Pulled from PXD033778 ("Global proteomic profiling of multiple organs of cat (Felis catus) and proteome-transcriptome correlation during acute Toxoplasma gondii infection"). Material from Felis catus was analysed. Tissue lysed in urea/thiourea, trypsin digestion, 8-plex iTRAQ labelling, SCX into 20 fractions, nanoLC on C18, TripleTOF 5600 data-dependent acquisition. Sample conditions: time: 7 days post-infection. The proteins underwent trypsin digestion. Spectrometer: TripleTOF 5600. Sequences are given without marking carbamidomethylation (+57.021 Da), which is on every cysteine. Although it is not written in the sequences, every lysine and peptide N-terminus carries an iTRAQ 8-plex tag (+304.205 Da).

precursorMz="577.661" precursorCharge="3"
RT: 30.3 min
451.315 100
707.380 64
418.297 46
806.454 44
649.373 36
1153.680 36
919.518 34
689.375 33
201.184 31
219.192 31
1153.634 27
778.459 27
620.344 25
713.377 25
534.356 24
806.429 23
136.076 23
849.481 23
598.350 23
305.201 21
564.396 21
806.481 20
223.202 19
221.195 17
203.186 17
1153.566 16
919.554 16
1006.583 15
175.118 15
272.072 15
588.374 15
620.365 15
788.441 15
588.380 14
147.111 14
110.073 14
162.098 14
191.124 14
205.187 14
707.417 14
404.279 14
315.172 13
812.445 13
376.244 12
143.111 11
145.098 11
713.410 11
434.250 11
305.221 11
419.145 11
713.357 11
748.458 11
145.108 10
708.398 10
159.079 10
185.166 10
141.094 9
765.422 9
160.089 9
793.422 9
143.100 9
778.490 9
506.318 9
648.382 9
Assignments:
ion	m/z
y1	451.315
y2	598.350
y3	713.377
y4	812.445
b1	418.297
b4	707.380
b5	806.454
y2-CH4SO	534.356
y6-H2O	1006.583
b4-H2O	689.375
b5-H2O	788.441
a5	778.459
First choice: ISDSVLVDM[Oxidation]K, high, 99%
Molecular formula: C61[13C]14H131N17[15N]2O24S
Monoisotopic mass: 1729.9745 Da
Share of listed intensity explained: 34%
Neutral mass: 1729.961 Da
Order not fixed by the main ion series: S2-S4